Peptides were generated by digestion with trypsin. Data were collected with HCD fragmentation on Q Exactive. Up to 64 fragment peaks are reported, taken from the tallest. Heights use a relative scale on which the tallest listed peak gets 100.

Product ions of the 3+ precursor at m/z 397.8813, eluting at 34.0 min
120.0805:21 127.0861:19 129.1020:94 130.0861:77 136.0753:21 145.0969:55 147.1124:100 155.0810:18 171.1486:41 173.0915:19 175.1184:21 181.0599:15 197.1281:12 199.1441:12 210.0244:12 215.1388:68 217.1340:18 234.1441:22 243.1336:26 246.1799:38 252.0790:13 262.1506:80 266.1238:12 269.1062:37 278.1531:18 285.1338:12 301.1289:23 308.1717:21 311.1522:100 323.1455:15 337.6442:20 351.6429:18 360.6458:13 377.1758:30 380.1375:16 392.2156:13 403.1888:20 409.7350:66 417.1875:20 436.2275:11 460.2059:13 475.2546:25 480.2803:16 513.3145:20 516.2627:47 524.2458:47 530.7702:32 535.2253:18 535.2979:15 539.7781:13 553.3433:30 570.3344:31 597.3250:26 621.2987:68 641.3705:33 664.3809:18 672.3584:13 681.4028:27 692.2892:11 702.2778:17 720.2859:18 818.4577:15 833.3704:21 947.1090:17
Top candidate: LEMHQGHLVK, 99%
PTMs: none; Theoretical neutral mass: 1190.6230 Da; Precursor error: -0.8 ppm; Intensity explained: 39%; Bonds covered: 8 of 9
Annotation:
129.1020	y1-18
130.0861	y1-17
147.1124	y1
215.1388	a2
243.1336	b2
246.1799	y2
308.1717	int(GHL)
323.1455	int(HQG)
409.7350	y7^2
417.1875	b7^2
436.2275	int(QGHL)
460.2059	int(HQGH)
475.2546	y8^2
530.7702	y9-18^2
539.7781	y9^2
553.3433	y5
664.3809	y6-17
681.4028	y6
818.4577	y7
833.3704	b7